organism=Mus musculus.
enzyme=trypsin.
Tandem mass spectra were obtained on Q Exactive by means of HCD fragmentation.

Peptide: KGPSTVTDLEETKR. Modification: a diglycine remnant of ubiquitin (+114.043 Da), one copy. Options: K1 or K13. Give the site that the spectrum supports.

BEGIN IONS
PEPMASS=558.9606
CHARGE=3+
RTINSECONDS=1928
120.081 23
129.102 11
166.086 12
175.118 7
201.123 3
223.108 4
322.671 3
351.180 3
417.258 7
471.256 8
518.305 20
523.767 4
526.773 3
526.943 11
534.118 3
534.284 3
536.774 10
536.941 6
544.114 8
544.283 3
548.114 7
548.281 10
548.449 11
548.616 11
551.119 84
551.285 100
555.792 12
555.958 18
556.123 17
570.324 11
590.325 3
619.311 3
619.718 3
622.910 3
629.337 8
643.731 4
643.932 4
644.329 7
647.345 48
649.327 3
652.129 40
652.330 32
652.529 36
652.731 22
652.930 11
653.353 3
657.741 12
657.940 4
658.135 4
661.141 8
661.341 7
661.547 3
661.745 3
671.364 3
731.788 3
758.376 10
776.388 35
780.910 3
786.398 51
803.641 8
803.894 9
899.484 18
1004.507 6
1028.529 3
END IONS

Compatible with y4 at 647.345, y5 at 776.388 and b8 at 786.398: K13. Not compatible: K1. With the modification at K13, the peptide reads KGPSTVTDLEETK[GG]R.

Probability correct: 0.99
Labelled peaks: 175.118 (y1) | 417.258 (y2) | 471.256 (b5) | 518.305 (y3) | 570.324 (b6) | 629.337 (y4-18) | 644.329 (y10-18(2+)) | 647.345 (y4) | 653.353 (b7-18) | 671.364 (b7) | 758.376 (y5-18) | 776.388 (y5) | 786.398 (b8) | 899.484 (b9) | 1004.507 (y7) | 1028.529 (b10)